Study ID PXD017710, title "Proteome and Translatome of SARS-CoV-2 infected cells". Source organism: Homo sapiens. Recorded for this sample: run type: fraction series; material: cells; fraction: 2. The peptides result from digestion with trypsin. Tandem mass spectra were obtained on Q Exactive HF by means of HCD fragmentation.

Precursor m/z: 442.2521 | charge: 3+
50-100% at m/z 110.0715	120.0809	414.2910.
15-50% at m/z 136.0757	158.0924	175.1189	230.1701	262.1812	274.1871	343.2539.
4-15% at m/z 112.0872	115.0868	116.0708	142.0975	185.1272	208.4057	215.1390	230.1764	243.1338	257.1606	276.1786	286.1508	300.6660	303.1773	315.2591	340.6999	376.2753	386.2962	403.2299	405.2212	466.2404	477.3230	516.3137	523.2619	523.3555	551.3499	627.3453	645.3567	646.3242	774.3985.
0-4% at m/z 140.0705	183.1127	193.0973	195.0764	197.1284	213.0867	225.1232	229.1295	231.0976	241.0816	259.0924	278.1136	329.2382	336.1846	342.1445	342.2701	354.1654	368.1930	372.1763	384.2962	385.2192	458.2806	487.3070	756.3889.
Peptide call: (+229.16)-LAHEELEVR (confident, 99%)
Modified residues: a TMT 6/10/11-plex tag on the N-terminus | Chemical formula: C55[13C]4H98N15[15N]O18 | Calculated monoisotopic mass: 1323.7350 Da | Mass error: -0.4 ppm | Matched intensity: 67% | Backbone bonds with an ion: 8 of 8 | From protein: Unconventional myosin-Vb (MYO5B, Q9ULV0) | Neutral mass: 1323.734 Da | Order not fixed by the main ion series: none
Ions assigned: 175.1189 (y1); 274.1871 (y2); 403.2299 (y3); 516.3137 (y4); 645.3567 (y5); 774.3985 (y6); 343.2539 (b1); 414.2910 (b2); 551.3499 (b3); 276.1786 (b3 2+); 340.6999 (b4 2+); 405.2212 (b5 2+); 158.0924 (y1-NH3); 257.1606 (y2-NH3); 385.2192 (y3-H2O); 627.3453 (y5-H2O); 756.3889 (y6-H2O); 315.2591 (a1); 386.2962 (a2); 523.3555 (a3); 215.1390 (internal EL-CO); 225.1232 (internal EL-H2O); 231.0976 (internal EE-CO); 241.0816 (internal EE-H2O); 243.1338 (internal EL); 259.0924 (internal EE); 354.1654 (internal EEL-H2O); 372.1763 (internal EEL); 110.0715 (H immonium); 112.0872 (R-NH3 immonium); 230.1701 (whole tag)